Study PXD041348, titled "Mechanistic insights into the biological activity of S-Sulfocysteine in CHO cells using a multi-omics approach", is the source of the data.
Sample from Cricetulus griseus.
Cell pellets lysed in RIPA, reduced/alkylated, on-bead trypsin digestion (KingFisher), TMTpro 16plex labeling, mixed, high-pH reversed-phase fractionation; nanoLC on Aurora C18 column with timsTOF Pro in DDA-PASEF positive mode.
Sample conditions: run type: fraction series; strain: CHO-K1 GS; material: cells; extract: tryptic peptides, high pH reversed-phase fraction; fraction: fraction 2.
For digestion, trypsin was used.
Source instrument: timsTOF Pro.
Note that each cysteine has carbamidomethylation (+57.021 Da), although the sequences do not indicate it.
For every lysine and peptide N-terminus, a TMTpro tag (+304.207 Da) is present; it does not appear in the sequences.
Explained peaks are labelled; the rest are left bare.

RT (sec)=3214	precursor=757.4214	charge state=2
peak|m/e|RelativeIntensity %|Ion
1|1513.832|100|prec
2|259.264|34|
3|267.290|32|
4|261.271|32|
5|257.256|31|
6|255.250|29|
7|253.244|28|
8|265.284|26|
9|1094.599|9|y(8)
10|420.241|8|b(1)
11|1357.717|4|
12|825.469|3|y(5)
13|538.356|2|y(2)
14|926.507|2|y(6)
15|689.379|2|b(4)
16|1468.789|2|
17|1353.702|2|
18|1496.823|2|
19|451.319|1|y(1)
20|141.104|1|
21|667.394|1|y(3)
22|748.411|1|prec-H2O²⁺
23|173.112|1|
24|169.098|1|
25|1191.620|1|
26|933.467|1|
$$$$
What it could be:
* DPATGTESK, 0.90
Modifications: only the fixed ones; Formula: C52[13C]14H110N12[15N]4O23; Mass error: +0.1 ppm; Bonds covered: 6 of 8; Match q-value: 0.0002; Protein's organism: Cricetulus griseus; Neutral mass: 1512.828 Da; Stretches of unproven order: P2-A3, G5-T6